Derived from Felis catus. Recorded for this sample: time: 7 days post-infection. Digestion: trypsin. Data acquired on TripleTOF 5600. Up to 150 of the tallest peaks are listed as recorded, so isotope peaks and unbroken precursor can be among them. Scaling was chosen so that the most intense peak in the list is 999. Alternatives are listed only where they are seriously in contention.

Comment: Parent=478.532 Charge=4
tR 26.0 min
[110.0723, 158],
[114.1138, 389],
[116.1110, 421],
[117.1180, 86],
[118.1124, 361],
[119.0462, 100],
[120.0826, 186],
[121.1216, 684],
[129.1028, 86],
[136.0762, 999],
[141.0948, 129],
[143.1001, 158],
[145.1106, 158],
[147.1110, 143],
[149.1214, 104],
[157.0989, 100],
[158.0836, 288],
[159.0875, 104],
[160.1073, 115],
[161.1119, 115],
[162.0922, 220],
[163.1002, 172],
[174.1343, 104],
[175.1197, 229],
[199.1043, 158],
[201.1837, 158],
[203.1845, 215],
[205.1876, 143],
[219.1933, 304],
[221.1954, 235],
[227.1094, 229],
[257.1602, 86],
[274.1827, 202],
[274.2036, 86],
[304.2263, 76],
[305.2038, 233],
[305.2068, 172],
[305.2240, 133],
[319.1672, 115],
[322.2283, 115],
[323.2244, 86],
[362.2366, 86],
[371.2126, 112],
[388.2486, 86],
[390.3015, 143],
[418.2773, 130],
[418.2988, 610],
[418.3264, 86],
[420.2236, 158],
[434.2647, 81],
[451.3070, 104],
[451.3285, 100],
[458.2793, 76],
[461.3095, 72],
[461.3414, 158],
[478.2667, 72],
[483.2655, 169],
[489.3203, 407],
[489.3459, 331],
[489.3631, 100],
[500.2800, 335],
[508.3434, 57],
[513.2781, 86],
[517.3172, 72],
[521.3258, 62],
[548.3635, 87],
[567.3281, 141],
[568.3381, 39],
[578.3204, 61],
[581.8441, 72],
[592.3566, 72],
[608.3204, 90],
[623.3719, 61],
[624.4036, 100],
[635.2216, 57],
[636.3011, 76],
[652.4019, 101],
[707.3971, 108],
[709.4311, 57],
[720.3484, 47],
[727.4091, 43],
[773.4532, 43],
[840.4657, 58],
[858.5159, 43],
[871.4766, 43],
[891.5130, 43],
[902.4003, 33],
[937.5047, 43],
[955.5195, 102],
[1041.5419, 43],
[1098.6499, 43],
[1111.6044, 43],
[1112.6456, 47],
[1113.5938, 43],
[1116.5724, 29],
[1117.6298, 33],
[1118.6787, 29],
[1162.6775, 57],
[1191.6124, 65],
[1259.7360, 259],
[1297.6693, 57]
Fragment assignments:
- 136.0762: imm(Y)
- 121.1216: reporter ion
- 418.2988: b1
- 116.1110: reporter ion
- 114.1138: reporter ion
- 118.1124: reporter ion
- 500.2800: y4
- 1259.7360: y8
- 175.1197: y1
- 274.1827: y2
- 483.2655: y4-NH3
- 461.3414: a2
- 390.3015: a1
- 652.4019: b3
- 624.4036: a3
- 117.1180: reporter ion
- 257.1602: y2-NH3
- 458.2793: y5-NH3²⁺
- 517.3172: y6²⁺
- 581.8441: y7²⁺
- 1162.6775: y7
Peptide: [+304.2054]-LAYPETK[+304.2054]PEVR (almost certain)
Modified residues: an iTRAQ 8-plex tag on the N-terminus and an iTRAQ 8-plex tag on K7
Matched intensity: 39%
Bonds covered: 7 of 10
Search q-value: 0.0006
From protein: HECT-type E3 ubiquitin transferase (UBE3C, A0ABI7VQD5)
Residues whose order the peaks leave open: A2-Y3, T6-K7, P8-E9